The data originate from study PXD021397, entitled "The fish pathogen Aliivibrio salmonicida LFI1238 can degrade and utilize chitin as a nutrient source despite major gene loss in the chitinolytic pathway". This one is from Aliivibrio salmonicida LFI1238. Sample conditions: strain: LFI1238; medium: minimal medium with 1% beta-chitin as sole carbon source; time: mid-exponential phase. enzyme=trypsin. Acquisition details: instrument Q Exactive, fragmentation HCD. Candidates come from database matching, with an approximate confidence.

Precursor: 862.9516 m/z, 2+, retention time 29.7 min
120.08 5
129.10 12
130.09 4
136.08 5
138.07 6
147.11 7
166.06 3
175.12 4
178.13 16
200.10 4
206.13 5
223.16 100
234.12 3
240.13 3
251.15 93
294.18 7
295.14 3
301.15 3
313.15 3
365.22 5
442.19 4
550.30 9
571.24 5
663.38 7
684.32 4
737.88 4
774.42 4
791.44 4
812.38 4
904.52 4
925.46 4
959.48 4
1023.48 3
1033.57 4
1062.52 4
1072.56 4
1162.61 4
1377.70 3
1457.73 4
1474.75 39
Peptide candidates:
- HLPSQEELQLGQAFK, 0.99
Modified residues: none
Elemental formula: C77H121N21O24
Matched intensity: 83%
Cleavages seen: 11 of 14
Protein match: Thioredoxin (VSAL_I0804, B6EHI9)
Protein's organism: Aliivibrio salmonicida
Neutral mass: 1723.889 Da
Order not fixed by the main ion series: H1-L2, S4-Q5, G11-Q12
Assignments:
m/z 147.11: y1
m/z 294.18: y2
m/z 365.22: y3
m/z 550.30: y5
m/z 663.38: y6
m/z 791.44: y7
m/z 904.52: y8
m/z 1033.57: y9
m/z 1162.61: y10
m/z 1377.70: y12
m/z 1474.75: y13
m/z 737.88: y13^2
m/z 251.15: b2
m/z 1062.52: b9
m/z 129.10: y1-H2O
m/z 130.09: y1-NH3
m/z 774.42: y7-NH3
m/z 1457.73: y13-NH3
m/z 223.16: a2
m/z 200.10: int(QA)
m/z 295.14: int(PSQ-H2O)
m/z 313.15: int(PSQ)
m/z 442.19: int(PSQE)
m/z 571.24: int(PSQEE)
m/z 684.32: int(PSQEEL)
m/z 120.08: F immonium